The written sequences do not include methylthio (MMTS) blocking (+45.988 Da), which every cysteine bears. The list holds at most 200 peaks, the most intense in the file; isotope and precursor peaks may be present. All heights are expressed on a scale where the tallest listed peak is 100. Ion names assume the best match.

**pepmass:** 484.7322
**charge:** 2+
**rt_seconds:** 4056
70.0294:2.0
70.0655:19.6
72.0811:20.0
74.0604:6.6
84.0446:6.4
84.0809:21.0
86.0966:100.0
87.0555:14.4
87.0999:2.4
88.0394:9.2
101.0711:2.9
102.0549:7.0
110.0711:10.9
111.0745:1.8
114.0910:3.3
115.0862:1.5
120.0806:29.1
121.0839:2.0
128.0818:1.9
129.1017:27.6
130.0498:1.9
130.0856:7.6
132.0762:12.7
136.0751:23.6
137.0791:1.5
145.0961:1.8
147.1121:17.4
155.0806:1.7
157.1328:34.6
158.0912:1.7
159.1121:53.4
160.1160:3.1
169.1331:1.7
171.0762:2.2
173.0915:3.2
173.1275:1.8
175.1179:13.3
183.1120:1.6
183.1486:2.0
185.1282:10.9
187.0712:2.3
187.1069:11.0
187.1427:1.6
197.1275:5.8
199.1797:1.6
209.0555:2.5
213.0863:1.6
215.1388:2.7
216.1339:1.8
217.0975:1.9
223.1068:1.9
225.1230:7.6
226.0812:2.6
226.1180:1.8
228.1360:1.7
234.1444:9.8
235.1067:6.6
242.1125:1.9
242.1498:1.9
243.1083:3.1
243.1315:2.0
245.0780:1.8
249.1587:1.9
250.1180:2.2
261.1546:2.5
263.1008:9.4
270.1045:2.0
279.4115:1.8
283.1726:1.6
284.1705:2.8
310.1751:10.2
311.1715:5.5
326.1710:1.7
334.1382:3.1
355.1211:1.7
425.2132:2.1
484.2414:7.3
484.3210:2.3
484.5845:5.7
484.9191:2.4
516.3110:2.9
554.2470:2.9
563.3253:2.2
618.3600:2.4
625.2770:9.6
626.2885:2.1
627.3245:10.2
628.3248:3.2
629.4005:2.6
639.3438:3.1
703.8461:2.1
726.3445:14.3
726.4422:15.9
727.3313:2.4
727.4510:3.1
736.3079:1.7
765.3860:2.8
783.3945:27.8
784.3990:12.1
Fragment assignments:
86.10  imm. L/I
129.10  y1-H2O
136.08  imm. Y
84.08  imm. K-NH3
147.11  y1
726.34  y6
310.18  y2
625.28  y5
88.04  imm. D
130.09  y1-NH3
225.12  b2-H2O
102.05  a1
74.06  imm. T
84.04  imm. E-H2O
554.25  y4
215.14  a2
87.10  imm. L/I M+1
243.13  b2
130.05  b1
326.17  b3-H2O
137.08  imm. Y M+1
Best candidate: (ac)-SLTADEYK (prob. 0.90)
Modifications: acetylation on the N-terminus | Precursor mass error: +0.0 ppm | Matched intensity: 38% | Bonds covered: 6 of 7 | Source protein: Heat shock protein STI1 (STI1, P15705) | Position in protein: 2-9 | Order not fixed by the main ion series: D5-E6
Likely co-fragmented peptide: ALGSTLSYR (2+, m/z 484.26): y1 175.12, b2 185.13, b3 242.15, y3 425.21, y5 639.34, y7 783.39

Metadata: The sample comes from Saccharomyces cerevisiae. Conditions of this sample: material: whole cell lysate, affinity pulldown eluate; medium: YPD; time: mid-exponential phase. Peptides were produced with trypsin as the protease. What were the spectra measured on? Q Exactive.